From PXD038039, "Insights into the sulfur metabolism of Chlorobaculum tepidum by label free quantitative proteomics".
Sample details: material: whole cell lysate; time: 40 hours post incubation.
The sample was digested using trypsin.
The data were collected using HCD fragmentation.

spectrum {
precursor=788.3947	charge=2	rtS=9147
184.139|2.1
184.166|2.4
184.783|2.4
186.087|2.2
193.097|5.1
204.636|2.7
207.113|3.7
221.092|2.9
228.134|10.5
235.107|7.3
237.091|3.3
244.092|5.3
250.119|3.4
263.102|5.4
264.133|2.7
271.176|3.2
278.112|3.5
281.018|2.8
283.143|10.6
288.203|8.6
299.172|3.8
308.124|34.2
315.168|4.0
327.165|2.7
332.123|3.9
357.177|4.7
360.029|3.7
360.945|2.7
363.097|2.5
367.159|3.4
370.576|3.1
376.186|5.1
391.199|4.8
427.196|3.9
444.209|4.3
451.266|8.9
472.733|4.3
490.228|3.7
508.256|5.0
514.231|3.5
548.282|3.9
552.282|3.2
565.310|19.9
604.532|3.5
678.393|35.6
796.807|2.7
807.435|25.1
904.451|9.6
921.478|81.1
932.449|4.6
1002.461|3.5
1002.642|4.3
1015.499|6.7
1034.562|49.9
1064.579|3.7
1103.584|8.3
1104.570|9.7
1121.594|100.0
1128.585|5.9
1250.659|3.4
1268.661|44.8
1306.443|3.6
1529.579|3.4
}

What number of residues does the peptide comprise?
Residues: 13.

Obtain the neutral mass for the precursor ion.
1574.775 Da [(m/z − 1.00728) × 2].

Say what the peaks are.
288.203 y2; 451.266 y3; 565.310 y4; 678.393 y5; 807.435 y6; 921.478 y7; 1034.562 y8; 1121.594 y9; 1268.661 y10; 308.124 b3; 271.176 y2-NH3; 548.282 y4-NH3; 904.451 y7-NH3; 1103.584 y9-H2O; 1104.570 y9-NH3; 1250.659 y10-H2O; 193.097 internal GY-CO; 207.113 internal FS-CO; 221.092 internal GY; 228.134 internal LN; 235.107 internal FS; 244.092 internal NE; 250.119 internal NY-CO; 278.112 internal NY; 315.168 internal SLN; 357.177 internal LNE; 391.199 internal LNY; 444.209 internal SLNE

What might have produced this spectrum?
#1 SGYFSLNELNYLR (very strong, 99%)

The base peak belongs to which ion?
It is y9 at m/z 1121.594: the last 9 residues (SLNELNYLR), charge 1+.

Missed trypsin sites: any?
Missed sites: 0.

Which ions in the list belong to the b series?
b3.

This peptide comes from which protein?
Transketolase, N-terminal subunit (CT0963, Q8KDT1), residues 100 to 112.